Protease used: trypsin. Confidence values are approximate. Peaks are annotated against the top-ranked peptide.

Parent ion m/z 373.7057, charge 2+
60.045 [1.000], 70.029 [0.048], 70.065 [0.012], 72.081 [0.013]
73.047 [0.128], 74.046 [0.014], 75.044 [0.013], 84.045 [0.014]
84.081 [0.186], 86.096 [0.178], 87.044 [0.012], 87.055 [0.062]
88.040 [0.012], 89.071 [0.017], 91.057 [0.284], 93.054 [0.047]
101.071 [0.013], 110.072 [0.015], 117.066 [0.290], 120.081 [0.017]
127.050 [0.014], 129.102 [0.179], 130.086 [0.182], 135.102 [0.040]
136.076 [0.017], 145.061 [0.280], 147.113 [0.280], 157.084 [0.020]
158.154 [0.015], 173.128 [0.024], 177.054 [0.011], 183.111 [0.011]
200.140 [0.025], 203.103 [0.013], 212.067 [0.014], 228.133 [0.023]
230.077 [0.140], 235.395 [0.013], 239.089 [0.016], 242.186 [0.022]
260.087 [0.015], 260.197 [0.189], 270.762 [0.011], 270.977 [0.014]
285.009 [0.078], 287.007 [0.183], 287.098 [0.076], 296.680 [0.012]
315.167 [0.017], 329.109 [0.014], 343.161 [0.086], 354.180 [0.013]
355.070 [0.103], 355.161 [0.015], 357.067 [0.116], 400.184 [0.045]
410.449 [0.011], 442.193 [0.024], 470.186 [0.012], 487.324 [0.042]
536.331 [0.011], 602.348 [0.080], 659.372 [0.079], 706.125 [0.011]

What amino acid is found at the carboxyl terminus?
K = lysine.

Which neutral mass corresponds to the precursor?
It is 745.397 Da, since (m/z − 1.00728) × 2 gives that value.

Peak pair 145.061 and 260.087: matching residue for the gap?
Observed 115.026, residue mass 115.027, matched to aspartate (D).

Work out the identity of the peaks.
147.113  y1 +K
260.197  y2 +L
487.324  y4 +NI
602.348  y5 +D
659.372  y6 +G
145.061  b2 +SG
260.087  b3 +D
129.102  y1-H2O
130.086  y1-NH3
242.186  y2-H2O
127.050  b2-H2O
470.186  b5-NH3
60.045  a1
117.066  a2
200.140  internal NI-CO
228.133  internal NI
230.077  internal DN
287.098  internal GDN
343.161  internal DNI
400.184  internal GDNI
84.081  K-NH3 immonium
86.096  L/I immonium
87.055  N immonium
88.040  D immonium

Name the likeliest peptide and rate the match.
1. SGDNILK	95%

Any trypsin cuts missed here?
No, none.

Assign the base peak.
m/z 60.045 = a1; the first residue (S), charge 1+, minus CO.

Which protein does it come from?
Peptidase S41 (B0X56_03870, A0ABD6QXG8, Helicobacter pylori), residues 142 to 148 (not unique: other genes encoding it, 27).